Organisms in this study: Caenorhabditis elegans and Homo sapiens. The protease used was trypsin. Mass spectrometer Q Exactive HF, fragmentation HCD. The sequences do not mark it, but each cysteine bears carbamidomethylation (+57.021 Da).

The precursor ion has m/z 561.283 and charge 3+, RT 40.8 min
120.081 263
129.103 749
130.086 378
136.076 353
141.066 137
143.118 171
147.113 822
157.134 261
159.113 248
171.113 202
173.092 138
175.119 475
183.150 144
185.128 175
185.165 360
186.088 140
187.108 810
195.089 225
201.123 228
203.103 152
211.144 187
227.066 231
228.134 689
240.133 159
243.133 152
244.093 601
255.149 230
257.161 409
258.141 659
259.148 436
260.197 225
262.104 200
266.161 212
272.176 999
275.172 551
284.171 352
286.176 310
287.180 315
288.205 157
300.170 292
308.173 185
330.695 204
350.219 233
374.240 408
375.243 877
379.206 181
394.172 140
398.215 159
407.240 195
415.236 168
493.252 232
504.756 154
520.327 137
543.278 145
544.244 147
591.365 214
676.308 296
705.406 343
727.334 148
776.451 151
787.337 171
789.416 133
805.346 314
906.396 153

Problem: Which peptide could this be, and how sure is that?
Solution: IVHGLANATEDYNHK
P(correct): 99%

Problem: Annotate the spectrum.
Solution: 129.103 y1-H2O, 130.086 y1-NH3, 136.076 immonium Y, 147.113 y1, 185.165 a2, 266.161 y2-H2O, 284.171 y2, 287.180 b6-H2O^2, 308.173 internal HGL, 350.219 b3, 394.172 y6-H2O^2, 398.215 y3, 407.240 b4, 520.327 b5, 544.244 y4-NH3, 591.365 b6, 676.308 y5, 705.406 b7, 776.451 b8, 787.337 y6-H2O, 805.346 y6, 906.396 y7